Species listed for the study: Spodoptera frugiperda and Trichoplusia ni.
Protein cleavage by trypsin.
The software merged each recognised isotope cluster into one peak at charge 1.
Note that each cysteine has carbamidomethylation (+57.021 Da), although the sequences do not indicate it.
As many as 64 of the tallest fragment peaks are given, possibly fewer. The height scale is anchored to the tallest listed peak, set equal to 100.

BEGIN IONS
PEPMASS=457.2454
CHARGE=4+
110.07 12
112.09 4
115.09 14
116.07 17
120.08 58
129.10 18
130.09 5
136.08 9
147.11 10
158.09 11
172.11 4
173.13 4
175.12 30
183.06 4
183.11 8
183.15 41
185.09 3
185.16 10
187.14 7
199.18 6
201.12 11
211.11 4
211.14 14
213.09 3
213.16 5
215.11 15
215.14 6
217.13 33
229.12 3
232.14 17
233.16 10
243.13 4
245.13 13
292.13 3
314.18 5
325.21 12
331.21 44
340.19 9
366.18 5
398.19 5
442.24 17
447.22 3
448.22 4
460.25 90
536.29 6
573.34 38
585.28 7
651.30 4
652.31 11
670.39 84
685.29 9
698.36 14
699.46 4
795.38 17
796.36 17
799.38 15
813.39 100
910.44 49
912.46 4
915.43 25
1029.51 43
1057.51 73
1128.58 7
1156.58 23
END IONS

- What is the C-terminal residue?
  R (arginine).

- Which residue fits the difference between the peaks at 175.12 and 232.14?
  That is a gap of 57.02, so it matches glycine (G) (residue mass 57.02).

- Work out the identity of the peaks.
  175.12 = y1 | 232.14 = y2 | 331.21 = y3 | 460.25 = y4 | 573.34 = y5 | 670.39 = y6 | 448.22 = b4 | 585.28 = b5 | 698.36 = b6 | 813.39 = b7 | 910.44 = b8 | 1057.51 = b9 | 1156.58 = b10 | 158.09 = y1-NH3 | 215.11 = y2-NH3 | 314.18 = y3-NH3 | 442.24 = y4-H2O | 795.38 = b7-H2O | 796.36 = b7-NH3 | 398.19 = b7-H2O^2+ | 447.22 = b8-NH3^2+ | 1029.51 = a9 | 1128.58 = a10 | 183.15 = internal-PI-CO | 185.09 = internal-DP-CO | 201.12 = internal-LD-CO | 211.14 = internal-PI | 213.09 = internal-DP | 215.14 = internal-IE-CO | 217.13 = internal-PF-CO | 229.12 = internal-LD | 243.13 = internal-IE | 245.13 = internal-PF | 340.19 = internal-PIE | 366.18 = internal-DHL | 110.07 = imm H | 112.09 = imm R-NH3 | 120.08 = imm F

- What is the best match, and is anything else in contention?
  KGFDHLDPFVPIEVGR
How sure: 99%

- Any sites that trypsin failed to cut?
  1 found, after K1.

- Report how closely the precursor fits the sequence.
  Taking 457.2453 as the calculated m/z, the error equals +0.1 ppm.